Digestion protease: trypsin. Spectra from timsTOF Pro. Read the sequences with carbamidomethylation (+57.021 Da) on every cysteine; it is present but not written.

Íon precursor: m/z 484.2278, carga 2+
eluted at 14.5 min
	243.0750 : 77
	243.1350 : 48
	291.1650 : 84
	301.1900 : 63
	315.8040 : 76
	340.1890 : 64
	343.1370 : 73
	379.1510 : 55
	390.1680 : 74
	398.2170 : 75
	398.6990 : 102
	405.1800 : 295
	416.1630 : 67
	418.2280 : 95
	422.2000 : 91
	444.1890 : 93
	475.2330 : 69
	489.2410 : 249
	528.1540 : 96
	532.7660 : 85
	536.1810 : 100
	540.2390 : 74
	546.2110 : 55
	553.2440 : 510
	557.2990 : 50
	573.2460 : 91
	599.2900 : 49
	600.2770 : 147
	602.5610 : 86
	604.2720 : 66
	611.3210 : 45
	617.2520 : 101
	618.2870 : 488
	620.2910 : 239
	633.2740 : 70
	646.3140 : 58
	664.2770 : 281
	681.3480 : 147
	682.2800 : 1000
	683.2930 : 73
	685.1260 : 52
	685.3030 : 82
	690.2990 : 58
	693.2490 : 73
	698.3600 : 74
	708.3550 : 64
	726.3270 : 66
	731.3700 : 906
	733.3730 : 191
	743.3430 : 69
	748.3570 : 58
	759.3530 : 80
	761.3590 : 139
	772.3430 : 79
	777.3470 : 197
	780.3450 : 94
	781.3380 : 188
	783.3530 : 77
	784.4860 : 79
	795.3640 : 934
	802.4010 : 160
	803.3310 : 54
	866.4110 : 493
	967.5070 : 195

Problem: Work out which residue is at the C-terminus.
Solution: K, lysine.

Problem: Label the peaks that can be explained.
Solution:
* 422.2000 = y3 +QM(+15.99)K
* 553.2440 = y4 +M
* 682.2800 = y5 +E
* 795.3640 = y6 +L
* 866.4110 = y7 +A
* 405.1800 = y3-NH3
* 489.2410 = y4-CH4SO
* 618.2870 = y5-CH4SO
* 664.2770 = y5-H2O
* 731.3700 = y6-CH4SO
* 777.3470 = y6-H2O
* 802.4010 = y7-CH4SO
* 803.3310 = b7-H2O
* 475.2330 = p-H2O++
* 536.1810 = EMQM(+15.99) internal

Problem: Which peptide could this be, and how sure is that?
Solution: TALEMQM(+15.99)K
P(correct): 98%

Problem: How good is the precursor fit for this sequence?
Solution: The theoretical m/z is 484.2330, which gives an error of -10.7 ppm.